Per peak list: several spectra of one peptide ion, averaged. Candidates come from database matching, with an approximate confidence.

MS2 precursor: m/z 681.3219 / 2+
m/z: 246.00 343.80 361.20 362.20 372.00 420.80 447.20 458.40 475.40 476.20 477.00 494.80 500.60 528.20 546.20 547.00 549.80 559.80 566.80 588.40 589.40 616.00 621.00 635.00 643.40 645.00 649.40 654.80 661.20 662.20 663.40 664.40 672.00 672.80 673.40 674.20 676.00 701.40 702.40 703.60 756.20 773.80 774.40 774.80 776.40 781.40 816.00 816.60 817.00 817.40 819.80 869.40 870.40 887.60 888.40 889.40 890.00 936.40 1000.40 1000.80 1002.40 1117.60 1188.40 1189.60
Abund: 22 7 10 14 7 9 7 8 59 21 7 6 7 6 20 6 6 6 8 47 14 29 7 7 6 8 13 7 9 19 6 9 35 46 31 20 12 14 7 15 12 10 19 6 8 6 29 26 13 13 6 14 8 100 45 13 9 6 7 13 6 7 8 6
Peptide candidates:
1. DDMIADLLNDAR | secure
Mods: none; Share of listed intensity explained: 50%
Identified fragments:
887.60 y8
475.40 y4 or b4
588.40 y5
672.80 precursor-H2O^2
888.40 y8 isotope
816.60 y7
246.00 y2
546.20 b5
774.40 b7
589.40 y5 isotope
701.40 y6
869.40 b8-H2O or y8-H2O
362.20 b3
1000.80 y9
361.20 y3
661.20 b6
447.20 a4
702.40 y6 isotope
643.40 b6-H2O
528.20 b5-H2O

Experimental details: The analysed material came from Danio rerio. Fragmented using CID. Expect fragment mass errors of up to 0.5 m/z.